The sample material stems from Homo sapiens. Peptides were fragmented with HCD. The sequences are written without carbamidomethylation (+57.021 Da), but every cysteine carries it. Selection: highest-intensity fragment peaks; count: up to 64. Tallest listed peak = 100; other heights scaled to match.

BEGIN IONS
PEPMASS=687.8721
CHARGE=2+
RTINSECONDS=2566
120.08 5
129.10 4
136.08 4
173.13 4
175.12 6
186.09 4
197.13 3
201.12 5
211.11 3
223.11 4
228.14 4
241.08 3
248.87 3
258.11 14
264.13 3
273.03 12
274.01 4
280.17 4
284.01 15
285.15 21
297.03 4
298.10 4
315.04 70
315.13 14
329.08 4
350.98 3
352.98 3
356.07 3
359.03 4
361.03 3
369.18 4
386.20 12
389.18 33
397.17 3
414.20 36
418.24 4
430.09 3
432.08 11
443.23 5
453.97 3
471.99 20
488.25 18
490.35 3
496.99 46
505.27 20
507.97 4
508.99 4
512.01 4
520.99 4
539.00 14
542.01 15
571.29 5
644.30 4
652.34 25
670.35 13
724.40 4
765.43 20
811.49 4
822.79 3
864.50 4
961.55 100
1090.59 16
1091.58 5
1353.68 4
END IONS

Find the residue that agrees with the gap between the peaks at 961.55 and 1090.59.
Delta = 129.04; match: glutamate (E) (residue mass 129.04).

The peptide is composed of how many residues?
13 residues.

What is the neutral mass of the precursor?
Multiplying (m/z − 1.00728) by 2 gives a neutral mass of 1373.730 Da.

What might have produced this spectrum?
  VGQEPVLFSGSVR - 99%

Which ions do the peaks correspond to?
y1: 175.12
y4: 418.24
y5: 505.27
y6: 652.34
y7: 765.43
y8: 864.50
y9: 961.55
y10: 1090.59
b3: 285.15
b4: 414.20
y5-NH3: 488.25
b4-NH3: 397.17
a2: 129.10
a4: 386.20
GQE internal: 315.13
immonium F: 120.08

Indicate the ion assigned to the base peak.
The identity of the m/z 961.55 peak is y9: the last 9 residues (PVLFSGSVR), charge 1+.

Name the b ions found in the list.
b3 and b4.

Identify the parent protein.
Antigen peptide transporter 2 (TAP2, Q03519), residues 549 to 561.